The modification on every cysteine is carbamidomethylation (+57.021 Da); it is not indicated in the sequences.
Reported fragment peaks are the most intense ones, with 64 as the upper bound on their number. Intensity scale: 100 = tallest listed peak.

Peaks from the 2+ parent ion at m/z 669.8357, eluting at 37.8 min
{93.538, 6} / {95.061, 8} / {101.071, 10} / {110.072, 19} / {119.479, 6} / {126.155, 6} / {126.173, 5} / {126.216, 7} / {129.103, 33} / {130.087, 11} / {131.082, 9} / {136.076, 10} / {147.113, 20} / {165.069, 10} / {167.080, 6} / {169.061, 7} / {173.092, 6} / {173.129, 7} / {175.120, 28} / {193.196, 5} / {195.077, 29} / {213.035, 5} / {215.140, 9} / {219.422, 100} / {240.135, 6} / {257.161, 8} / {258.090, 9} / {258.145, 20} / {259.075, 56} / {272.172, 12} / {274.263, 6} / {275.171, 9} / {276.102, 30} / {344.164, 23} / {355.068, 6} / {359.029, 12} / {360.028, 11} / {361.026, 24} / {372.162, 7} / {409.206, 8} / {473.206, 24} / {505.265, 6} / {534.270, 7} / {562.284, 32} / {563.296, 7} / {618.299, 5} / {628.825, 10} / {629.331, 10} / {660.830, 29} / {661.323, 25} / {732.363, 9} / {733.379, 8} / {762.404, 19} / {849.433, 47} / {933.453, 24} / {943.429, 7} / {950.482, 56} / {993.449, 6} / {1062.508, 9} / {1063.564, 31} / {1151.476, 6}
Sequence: QM(ox)ITSSLGTEQK
Certainty: 99%
Theoretical neutral mass: 1337.6497 Da; Precursor error: +5.3 ppm; Intensity explained: 52%; From protein: Major facilitator superfamily transporter 3 (MFS3, Q9VPX2); Protein positions: 263-274; Organism: Drosophila melanogaster; Stretches of unproven order: Q1-M2, S6-L7, T9-E10
Marked peaks:
259.075: b2-17
950.482: y9
849.433: y8
129.103: y1-18
562.284: y5
1063.564: y10
276.102: b2
660.830: precursor-18^2+
661.323: precursor-17^2+
933.453: y9-17
473.206: b4-17
147.113: y1
258.145: y2-17
762.404: y7
130.087: y1-17
101.071: a1
258.090: b2-18
275.171: y2
215.140: int(IT)
257.161: y2-18
372.162: b3-17
505.265: y4

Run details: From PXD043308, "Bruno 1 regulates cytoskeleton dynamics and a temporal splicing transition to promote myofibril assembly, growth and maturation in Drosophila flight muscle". Species of origin: Drosophila melanogaster. Sample details: material: flight muscle. The proteins had been digested by trypsin. Which instrument and fragmentation? Q Exactive HF and HCD.